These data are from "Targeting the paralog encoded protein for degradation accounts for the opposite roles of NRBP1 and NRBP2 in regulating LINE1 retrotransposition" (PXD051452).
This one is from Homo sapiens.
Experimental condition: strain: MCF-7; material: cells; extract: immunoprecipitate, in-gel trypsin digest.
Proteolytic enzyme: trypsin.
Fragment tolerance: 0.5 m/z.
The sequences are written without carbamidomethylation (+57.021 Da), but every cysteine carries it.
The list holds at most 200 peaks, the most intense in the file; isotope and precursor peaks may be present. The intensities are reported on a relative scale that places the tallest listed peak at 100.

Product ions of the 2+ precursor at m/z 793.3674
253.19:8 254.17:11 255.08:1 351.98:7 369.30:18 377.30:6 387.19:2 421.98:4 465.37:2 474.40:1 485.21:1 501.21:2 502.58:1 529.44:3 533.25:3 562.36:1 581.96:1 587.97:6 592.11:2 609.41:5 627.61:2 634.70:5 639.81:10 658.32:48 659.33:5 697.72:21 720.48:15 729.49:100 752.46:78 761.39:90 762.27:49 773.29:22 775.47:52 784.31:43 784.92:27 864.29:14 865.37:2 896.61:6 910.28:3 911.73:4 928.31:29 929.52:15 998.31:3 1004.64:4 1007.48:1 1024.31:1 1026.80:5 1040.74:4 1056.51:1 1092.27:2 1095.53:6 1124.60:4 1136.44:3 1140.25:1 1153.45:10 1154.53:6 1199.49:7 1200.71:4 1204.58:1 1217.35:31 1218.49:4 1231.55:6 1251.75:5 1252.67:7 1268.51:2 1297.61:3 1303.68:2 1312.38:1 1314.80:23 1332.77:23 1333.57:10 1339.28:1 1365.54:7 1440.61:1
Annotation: 928.31 y7, 1217.35 y10, 609.41 y10++, 1332.77 y11, 254.17 b2, 369.30 b3, 658.32 b6, 773.29 b7, 720.48 b12++, 377.30 y3-H2O, 1199.49 y10-H2O, 784.31 precursor-H2O++, 659.33 b6 13C, 1218.49 y10 13C, 1333.57 y11 13C
Suggested sequence: RPDSSDDRYVM[+15.9949]TK (99%)
Calculated monoisotopic mass: 1584.7202 Da; Precursor error: +0.0 ppm; Matched intensity: 31%; Backbone bonds with an ion: 5 of 12; Source protein: Zinc finger RNA-binding protein (ZFR, Q96KR1); Location: 718-730; Protein's organism: Homo sapiens; Observed mass: 1584.720 Da